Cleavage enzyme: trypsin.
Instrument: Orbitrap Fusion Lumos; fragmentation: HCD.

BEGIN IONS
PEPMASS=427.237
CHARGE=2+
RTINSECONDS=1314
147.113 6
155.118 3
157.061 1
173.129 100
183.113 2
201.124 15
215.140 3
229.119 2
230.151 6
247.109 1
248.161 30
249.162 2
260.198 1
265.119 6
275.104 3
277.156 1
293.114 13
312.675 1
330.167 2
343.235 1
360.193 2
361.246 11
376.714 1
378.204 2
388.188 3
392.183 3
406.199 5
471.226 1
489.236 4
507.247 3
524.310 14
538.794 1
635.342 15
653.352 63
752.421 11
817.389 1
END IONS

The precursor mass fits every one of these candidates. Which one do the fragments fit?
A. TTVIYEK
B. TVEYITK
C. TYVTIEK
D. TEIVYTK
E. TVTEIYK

(B)

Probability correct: 0.99
Fragment ions:
ion	m/z
a2	173.129
y5	653.352
y2	248.161
b2	201.124
y5-H2O	635.342
y4	524.310
int EY	293.114
y3	361.246
y6	752.421
int EY-CO	265.119
y1	147.113
y2-H2O	230.151
int EYI	406.199
int EYIT	507.247
int VEY	392.183
int IT	215.140
int EY-H2O	275.104
int EYI-H2O	388.188
int VE	229.119
int YI-CO	249.162
b3	330.167
int YIT-H2O	360.193
b2-H2O	183.113
int YIT	378.204
int YI	277.156
y6^2+	376.714
y3-H2O	343.235